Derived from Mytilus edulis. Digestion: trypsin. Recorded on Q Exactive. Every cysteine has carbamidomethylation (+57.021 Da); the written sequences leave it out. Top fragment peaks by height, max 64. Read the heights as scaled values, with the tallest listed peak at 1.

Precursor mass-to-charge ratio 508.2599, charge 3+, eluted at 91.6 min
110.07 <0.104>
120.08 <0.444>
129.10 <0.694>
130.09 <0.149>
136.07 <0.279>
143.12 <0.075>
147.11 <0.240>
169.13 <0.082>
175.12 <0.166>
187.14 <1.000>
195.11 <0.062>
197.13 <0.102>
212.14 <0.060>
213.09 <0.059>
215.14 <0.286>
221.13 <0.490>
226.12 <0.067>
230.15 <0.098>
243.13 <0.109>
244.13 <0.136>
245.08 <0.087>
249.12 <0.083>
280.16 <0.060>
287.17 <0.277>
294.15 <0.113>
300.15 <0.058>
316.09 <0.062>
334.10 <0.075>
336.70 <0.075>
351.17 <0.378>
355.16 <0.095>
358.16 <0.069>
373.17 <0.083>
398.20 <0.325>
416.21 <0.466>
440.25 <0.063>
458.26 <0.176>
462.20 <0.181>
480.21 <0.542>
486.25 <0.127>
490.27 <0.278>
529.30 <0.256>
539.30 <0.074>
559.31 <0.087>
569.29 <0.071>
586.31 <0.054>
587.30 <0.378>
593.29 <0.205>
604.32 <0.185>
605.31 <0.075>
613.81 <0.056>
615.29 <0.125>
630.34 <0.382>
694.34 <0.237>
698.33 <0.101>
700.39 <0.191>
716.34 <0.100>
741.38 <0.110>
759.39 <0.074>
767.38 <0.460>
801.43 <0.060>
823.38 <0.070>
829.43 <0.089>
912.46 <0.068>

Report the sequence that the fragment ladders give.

From precursor m/z 508.2599 and charge 3+, the neutral mass comes to 1521.758 Da.

Beginning at water plus a proton (19.018), read the y ions from the C-terminus:
y1 147.11: +128.09 = K
y2 294.15: +147.04 = M(+15.99)
y3 351.17: +57.02 = G
y4 480.21: +129.04 = E
y5 593.29: +113.08 = L/I
y6 694.34: +101.05 = T
y7 823.38: +129.04 = E
Step from the final y ion to the whole peptide (MH+): 699.39 = a stretch that the mass alone does not identify

Take a proton (1.007) as the start and read the b series from the N-terminus:
b2 215.14: +214.13 = possibly L/I + T (order not shown)
b4 458.26: +243.12 = possibly D + K, or G + W, or R + S (order not shown)
b5 587.30: +129.04 = E
b6 700.39: +113.09 = L/I
b7 829.43: +129.04 = E

Putting the steps together: [214.13 Da][243.12 Da]ELETLEGM[+15.9949]K. This is not a full sequence. Mass does not tell L from I, so L stands for either.

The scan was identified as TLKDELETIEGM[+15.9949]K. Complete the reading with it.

Gap 214.13 -> TL (214.132)
Gap 243.12 -> KD (243.122)
Whole peptide: calculated 1521.760 Da, measured 1521.758.

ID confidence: 0.99
Fragment annotation: 147.11 -> y1, 294.15 -> y2, 351.17 -> y3, 480.21 -> y4, 593.29 -> y5, 694.34 -> y6, 823.38 -> y7, 215.14 -> b2, 458.26 -> b4, 587.30 -> b5, 700.39 -> b6, 829.43 -> b7, 129.10 -> y1-H2O, 130.09 -> y1-NH3, 230.15 -> y2-CH4SO, 287.17 -> y3-CH4SO, 416.21 -> y4-CH4SO, 462.20 -> y4-H2O, 529.30 -> y5-CH4SO, 630.34 -> y6-CH4SO, 759.39 -> y7-CH4SO, 197.13 -> b2-H2O, 440.25 -> b4-H2O, 569.29 -> b5-H2O, 912.46 -> b8-H2O, 187.14 -> a2, 559.31 -> a5, 801.43 -> a7, 300.15 -> internal-IEG, 316.09 -> internal-EGM[+15.9949]-H2O, 334.10 -> internal-EGM[+15.9949], 355.16 -> internal-KDE-H2O, 358.16 -> internal-DEL, 373.17 -> internal-KDE, 486.25 -> internal-LKDE